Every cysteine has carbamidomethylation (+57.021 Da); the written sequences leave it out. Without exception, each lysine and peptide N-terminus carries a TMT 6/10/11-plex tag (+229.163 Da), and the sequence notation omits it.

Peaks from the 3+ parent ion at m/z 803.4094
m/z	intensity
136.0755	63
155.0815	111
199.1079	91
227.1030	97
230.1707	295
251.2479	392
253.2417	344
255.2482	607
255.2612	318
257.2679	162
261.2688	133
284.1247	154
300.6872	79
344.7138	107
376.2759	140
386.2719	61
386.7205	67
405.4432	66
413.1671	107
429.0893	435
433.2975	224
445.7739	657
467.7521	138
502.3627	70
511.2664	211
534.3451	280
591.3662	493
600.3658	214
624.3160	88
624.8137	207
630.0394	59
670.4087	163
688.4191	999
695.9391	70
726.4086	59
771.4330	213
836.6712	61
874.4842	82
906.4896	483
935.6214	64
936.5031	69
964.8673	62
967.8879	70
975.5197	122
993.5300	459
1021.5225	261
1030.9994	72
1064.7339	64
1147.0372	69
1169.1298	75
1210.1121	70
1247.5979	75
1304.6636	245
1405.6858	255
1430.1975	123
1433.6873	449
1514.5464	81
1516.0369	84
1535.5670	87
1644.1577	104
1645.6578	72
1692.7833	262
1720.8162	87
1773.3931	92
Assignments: 376.28 [y1 +K], 433.30 [y2 +G], 534.35 [y3 +T], 591.37 [y4 +G], 688.42 [y5 +P], 344.71 [y5++], 874.48 [y7 +GE], 386.27 [b1 +R], 600.37 [b3 +VN[Deamidated]], 300.69 [b3++], 771.43 [b5 +GN], 467.75 [b6++ +Y], 1021.52 [b7 +S], 511.27 [b7++], 624.32 [b9++ +PE], 1433.69 [b11 +GE], 670.41 [y5-H2O], 993.53 [a7], 1405.69 [a11], 284.12 [int(PEG)], 413.17 [int(PEGE)], 136.08 [Y immonium], 230.17 [cleaved tag]
Top hit: RVN[Deamidated]GNYSPEGETGEPGTGK, probability 98%
Modified residues: deamidation on N3
Share of listed intensity explained: 46%
Bond coverage: 13 of 18
Protein's organism: Cyprinodon variegatus
Measured neutral mass: 2407.206 Da
Order not shown by the fragments: V2-N3, G4-N5, P8-E9, G10-E11, G13-E14

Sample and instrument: Sample organism: Cyprinodon variegatus. Sample details: run type: fraction series; material: liver; sex: male; TMT mix: 5 ethinyl estradiol 100 ng/L pools and 5 solvent control (DMSO) pools; time: 7 days exposure. Digestion was done with trypsin. Analysis was carried out on LTQ Orbitrap Elite.